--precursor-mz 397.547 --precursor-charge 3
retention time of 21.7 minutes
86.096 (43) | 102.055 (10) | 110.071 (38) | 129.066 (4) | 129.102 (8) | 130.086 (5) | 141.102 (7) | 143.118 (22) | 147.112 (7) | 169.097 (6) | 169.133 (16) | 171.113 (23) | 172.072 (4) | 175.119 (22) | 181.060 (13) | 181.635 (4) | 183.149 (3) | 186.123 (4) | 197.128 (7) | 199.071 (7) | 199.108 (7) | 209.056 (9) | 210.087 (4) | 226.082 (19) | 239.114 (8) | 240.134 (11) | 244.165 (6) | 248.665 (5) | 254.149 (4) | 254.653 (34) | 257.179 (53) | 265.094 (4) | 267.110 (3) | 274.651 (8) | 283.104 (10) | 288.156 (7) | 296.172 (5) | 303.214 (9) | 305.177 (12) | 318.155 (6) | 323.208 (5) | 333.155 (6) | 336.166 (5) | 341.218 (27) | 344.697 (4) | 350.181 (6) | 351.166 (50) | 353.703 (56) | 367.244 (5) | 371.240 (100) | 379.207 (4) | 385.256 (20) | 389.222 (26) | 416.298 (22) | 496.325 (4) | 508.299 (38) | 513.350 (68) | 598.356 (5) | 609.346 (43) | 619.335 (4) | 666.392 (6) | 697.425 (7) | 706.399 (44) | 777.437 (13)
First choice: ENGLAPTHPVR, firm
Calculated mass: 1189.6204 Da | Share of listed intensity explained: 60% | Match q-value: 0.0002 | Measured neutral mass: 1189.619 Da | Termini: one end was not made by the enzyme | Order not shown by the fragments: E1-L4, P9-V10
Fragment matches: imm. L/I = 86.096, a_1 = 102.055, imm. H = 110.071, int(AP-CO) = 141.102, int(GL-CO) = 143.118, int(AP) = 169.097, int(PV-CO) = 169.133, int(GL) = 171.113, int(NG) = 172.072, y_1 = 175.119, y_3++ = 186.123, int(PV) = 197.128, int(PT) = 199.108, b_2-H2O = 226.082, int(TH) = 239.114, y_4++ = 254.653, b_3-H2O = 283.104, y_5-H2O++ = 296.172, y_5++ = 305.177, int(PTH-H2O) = 318.155, int(PTH) = 336.166, y_6-H2O++ = 344.697, y_6++ = 353.703, y_3 = 371.240, y_7++ = 389.222, y_4 = 508.299, y_5 = 609.346, y_6 = 706.399, y_7 = 777.437

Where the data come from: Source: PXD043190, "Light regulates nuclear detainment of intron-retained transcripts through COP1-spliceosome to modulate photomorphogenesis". Source species: Arabidopsis thaliana. Proteins were digested with trypsin. Acquisition: HCD on Orbitrap Fusion.